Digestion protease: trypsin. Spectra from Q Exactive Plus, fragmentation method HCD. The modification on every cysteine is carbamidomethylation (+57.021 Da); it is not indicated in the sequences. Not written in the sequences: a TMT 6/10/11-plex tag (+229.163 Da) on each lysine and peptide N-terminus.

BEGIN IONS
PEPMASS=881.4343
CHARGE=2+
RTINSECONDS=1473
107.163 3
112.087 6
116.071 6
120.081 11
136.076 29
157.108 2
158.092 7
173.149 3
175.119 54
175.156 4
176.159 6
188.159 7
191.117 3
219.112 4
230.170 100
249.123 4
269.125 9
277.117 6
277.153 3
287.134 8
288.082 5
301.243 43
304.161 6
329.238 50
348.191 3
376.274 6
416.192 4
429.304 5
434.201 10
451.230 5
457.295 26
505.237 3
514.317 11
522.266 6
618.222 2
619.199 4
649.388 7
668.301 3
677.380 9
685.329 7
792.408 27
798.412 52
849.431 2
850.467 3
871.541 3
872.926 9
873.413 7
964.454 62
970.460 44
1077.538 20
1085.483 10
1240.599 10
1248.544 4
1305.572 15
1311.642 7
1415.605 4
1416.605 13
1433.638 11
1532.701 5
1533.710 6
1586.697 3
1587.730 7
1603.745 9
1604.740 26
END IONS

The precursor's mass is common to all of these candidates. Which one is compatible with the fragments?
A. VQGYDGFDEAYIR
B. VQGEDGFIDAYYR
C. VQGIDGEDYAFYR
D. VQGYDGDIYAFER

D, VQGYDGDIYAFER. Matched b and y ions stand at 13 for A, 8 for B, 8 for C and 21 for D.

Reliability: firm
Fragment matches: imm. R-NH3 112.087; imm. F 120.081; imm. Y 136.076; y1-H2O 157.108; y1-NH3 158.092; y1 175.119; int AF-CO 191.117; int AF 219.112; whole tag 230.170; int FE-CO 249.123; int FE 277.117; int IY 277.153; y2-NH3 287.134; int DGD 288.082; a1 301.243; y2 304.161; b1 329.238; int IYA 348.191; a2 429.304; y3-NH3 434.201; y3 451.230; b2 457.295; y4-NH3 505.237; b3 514.317; y4 522.266; a4 649.388; y5-NH3 668.301; b4 677.380; y5 685.329; b5 792.408; y6 798.412; b6 849.431; p-NH3++ 872.926; b7 964.454; y8 970.460; b8 1077.538; y9 1085.483; b9 1240.599; y10 1248.544; y11 1305.572; b10 1311.642; y12-NH3 1416.605; y12 1433.638